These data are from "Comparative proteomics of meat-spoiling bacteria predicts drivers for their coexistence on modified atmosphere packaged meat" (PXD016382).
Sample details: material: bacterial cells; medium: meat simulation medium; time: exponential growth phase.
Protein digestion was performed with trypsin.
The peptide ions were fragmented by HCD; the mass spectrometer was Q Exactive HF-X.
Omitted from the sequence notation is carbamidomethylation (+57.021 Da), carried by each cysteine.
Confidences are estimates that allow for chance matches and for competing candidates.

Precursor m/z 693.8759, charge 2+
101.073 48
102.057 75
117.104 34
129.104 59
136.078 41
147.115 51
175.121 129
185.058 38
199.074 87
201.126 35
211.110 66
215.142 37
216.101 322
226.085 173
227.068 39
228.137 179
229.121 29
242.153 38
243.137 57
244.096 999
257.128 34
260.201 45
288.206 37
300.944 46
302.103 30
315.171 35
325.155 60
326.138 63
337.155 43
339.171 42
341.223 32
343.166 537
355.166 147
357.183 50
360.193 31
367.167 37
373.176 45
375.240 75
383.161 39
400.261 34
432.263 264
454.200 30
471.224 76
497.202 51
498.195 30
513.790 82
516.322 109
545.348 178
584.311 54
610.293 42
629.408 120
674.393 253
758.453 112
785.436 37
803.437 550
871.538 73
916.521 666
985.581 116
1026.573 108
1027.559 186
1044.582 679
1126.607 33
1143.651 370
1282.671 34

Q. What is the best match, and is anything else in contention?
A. NEVQLEELGSIR, confident

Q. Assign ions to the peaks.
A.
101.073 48 Q immonium
102.057 75 E immonium
117.104 34 ?
129.104 59 ?
136.078 41 ?
147.115 51 ?
175.121 129 y1
185.058 38 ?
199.074 87 ?
201.126 35 SI internal
211.110 66 EV-H2O internal
215.142 37 LE-CO internal
216.101 322 a2
226.085 173 b2-H2O
227.068 39 b2-NH3
228.137 179 VQ internal
229.121 29 EV internal
242.153 38 QL internal
243.137 57 LE internal
244.096 999 b2
257.128 34 ?
260.201 45 ?
288.206 37 y2
300.944 46 ?
302.103 30 ?
315.171 35 a3
325.155 60 b3-H2O
326.138 63 b3-NH3
337.155 43 ?
339.171 42 EVQ-H2O internal
341.223 32 VQL internal
343.166 537 b3
355.166 147 ?
357.183 50 EVQ internal
360.193 31 ?
367.167 37 ?
373.176 45 ?
375.240 75 y3
383.161 39 ?
400.261 34 ?
432.263 264 y4
454.200 30 b4-NH3
471.224 76 b4
497.202 51 ?
498.195 30 ?
513.790 82 y9-H2O++
516.322 109 ?
545.348 178 y5
584.311 54 b5
610.293 42 ?
629.408 120 ?
674.393 253 y6
758.453 112 ?
785.436 37 ?
803.437 550 y7
871.538 73 ?
916.521 666 y8
985.581 116 ?
1026.573 108 y9-H2O
1027.559 186 y9-NH3
1044.582 679 y9
1126.607 33 ?
1143.651 370 y10
1282.671 34 ?

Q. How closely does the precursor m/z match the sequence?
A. The error is +16.0 ppm relative to the theoretical m/z of 693.8648.